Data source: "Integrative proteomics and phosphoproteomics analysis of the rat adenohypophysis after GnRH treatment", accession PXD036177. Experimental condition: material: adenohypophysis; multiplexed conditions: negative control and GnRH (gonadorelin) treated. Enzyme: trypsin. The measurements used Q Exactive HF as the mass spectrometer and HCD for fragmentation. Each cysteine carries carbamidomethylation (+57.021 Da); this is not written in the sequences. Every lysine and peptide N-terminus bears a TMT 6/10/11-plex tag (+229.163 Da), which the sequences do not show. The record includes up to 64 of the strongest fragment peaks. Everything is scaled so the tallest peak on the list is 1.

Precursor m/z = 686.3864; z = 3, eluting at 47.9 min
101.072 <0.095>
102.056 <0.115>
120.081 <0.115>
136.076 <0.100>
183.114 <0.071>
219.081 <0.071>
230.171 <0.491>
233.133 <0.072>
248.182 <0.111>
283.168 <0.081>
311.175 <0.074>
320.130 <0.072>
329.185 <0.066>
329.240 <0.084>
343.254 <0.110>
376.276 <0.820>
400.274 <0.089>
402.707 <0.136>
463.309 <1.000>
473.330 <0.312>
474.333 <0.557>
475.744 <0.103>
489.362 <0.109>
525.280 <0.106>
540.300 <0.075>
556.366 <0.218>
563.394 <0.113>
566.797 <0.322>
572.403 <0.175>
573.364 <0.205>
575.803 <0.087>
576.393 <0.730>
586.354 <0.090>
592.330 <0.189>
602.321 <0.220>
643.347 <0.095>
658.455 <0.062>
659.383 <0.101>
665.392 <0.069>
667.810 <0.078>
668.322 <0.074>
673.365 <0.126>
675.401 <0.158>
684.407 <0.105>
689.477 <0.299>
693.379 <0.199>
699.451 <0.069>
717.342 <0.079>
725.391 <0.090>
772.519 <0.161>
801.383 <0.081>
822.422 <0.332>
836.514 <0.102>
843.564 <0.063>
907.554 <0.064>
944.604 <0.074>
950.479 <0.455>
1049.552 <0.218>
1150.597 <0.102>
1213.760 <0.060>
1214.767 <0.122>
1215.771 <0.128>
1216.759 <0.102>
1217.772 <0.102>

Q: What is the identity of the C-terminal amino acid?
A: Lysine [K].

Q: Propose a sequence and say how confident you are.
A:
1. NFTTEQVTAM(+15.99)LLSK	99%

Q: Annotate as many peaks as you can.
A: [(101.072, "immonium Q"), (102.056, "immonium E"), (120.081, "immonium F"), (219.081, "int AM(+15.99)"), (230.171, "tag ion"), (311.175, "int QVT-H2O"), (320.130, "int TAM(+15.99)"), (329.185, "int QVT"), (376.276, "y1"), (463.309, "y2"), (576.393, "y3"), (592.330, "b3"), (689.477, "y4"), (693.379, "b4"), (772.519, "y5-CH4SO"), (822.422, "b5"), (836.514, "y5"), (907.554, "y6"), (944.604, "y7-CH4SO"), (950.479, "b6"), (1049.552, "b7"), (1150.597, "b8")]

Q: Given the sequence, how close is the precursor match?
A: Using the theoretical m/z of 686.3833, one obtains an error of +4.5 ppm.

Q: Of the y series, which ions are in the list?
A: y1, y2, y3, y4, y5 and y6.

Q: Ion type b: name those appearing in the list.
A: b3, b4, b5, b6, b7 and b8.

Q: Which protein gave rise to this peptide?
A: Heat shock 70 kDa protein 4 (Hspa4, O88600), residues 111 to 124.